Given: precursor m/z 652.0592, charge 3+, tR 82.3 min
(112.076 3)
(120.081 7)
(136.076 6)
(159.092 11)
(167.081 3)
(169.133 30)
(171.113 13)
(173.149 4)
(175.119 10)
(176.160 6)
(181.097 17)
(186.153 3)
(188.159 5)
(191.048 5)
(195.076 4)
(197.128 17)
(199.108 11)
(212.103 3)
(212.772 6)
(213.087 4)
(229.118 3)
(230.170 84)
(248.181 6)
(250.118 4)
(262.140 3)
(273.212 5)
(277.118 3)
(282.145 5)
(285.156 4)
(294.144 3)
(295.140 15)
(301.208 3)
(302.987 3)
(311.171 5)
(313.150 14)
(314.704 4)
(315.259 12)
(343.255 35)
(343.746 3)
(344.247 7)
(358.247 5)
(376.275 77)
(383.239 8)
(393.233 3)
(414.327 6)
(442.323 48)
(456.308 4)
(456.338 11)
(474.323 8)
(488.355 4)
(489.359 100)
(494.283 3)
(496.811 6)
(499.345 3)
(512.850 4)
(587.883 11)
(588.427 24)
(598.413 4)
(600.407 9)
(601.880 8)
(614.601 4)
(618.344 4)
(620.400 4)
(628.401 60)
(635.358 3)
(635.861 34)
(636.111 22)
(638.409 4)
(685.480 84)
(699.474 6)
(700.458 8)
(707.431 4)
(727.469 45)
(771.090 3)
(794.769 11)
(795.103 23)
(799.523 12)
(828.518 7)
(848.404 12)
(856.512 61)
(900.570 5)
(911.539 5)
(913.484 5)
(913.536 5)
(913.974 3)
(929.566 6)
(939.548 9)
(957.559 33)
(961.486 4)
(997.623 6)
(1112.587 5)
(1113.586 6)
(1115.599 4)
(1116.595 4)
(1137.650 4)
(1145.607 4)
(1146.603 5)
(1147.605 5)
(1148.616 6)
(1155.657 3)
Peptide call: [TMT6plex]-LVWVETPTNPVLK[TMT6plex]
How sure: high, 99%
PTMs: a TMT 6/10/11-plex tag on the N-terminus and a TMT 6/10/11-plex tag on K13
Elemental formula: C87[13C]8H154N18[15N]2O23
Calculated mass: 1953.1705 Da
Mass error: -7.5 ppm
Share of listed intensity explained: 69%
Bond coverage: 12 of 12
Organism: Equus caballus
Measured neutral mass: 1953.156 Da
Order not shown by the fragments: none
Peaks accounted for:
immonium W	159.092
int PV-CO	169.133
int TP-CO	171.113
int TP-H2O	181.097
int PV	197.128
int TP	199.108
int NP	212.103
int VE	229.118
tag ion	230.170
int PTN-H2O	295.140
int NPV	311.171
int PTN	313.150
a1	315.259
b1	343.255
y1	376.275
a2	414.327
b2	442.323
y2	489.359
y3	588.427
a3	600.407
b3	628.401
y4	685.480
a4	699.474
b4	727.469
y5	799.523
a5	828.518
b5	856.512
y6	900.570
a6	929.566
b6-H2O	939.548
b6	957.559
y7	997.623
b8-H2O	1137.650
b8	1155.657

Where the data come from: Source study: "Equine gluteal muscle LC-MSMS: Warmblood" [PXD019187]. The sample analysed here came from Equus caballus. The sample: strain: Warmblood; material: gluteus medius muscle; mixed groups: myofibrillar myopathy and control horses in one TMT10 set; extract: RIPA buffer protein extract, tryptic peptides. Digestion enzyme: trypsin. MS/MS acquired on Q Exactive HF.